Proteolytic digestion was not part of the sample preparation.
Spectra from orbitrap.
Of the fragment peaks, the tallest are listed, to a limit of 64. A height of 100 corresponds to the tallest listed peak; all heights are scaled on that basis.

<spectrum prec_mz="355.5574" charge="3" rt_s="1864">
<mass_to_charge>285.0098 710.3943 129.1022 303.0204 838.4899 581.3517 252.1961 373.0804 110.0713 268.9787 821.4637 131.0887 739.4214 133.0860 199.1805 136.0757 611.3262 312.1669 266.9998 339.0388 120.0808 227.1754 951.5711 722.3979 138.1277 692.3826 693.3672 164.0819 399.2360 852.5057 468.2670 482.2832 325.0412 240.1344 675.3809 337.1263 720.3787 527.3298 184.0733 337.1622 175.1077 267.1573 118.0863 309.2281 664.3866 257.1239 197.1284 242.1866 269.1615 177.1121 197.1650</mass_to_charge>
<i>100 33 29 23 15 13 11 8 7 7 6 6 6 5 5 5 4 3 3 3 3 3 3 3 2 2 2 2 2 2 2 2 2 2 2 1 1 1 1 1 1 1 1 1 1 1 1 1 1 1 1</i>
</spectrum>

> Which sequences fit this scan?
1) LLKELRHGV	0.99

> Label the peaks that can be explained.
Imm-H	110.0713
y1	118.0863
y2	175.1077
a2	199.1805
b2	227.1754
y3	312.1669
internal-ELR	399.2360
y4	468.2670
internal-KELR	527.3298
y5	581.3517
y6-H2O	692.3826
y6-NH3	693.3672
y6	710.3943
y7-NH3	821.4637
y7	838.4899
y8	951.5711

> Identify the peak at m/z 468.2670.
Peak at m/z 468.2670, assigned y4: the last 4 residues (RHGV), charge 1+.

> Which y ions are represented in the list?
y1, y2, y3, y4, y5, y6, y7 and y8.

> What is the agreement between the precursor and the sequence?
The calculated m/z is 355.5573, so the error is +0.1 ppm.

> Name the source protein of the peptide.
FACT complex subunit SPT16 (SUPT16H, Q9Y5B9), residues 312 to 320.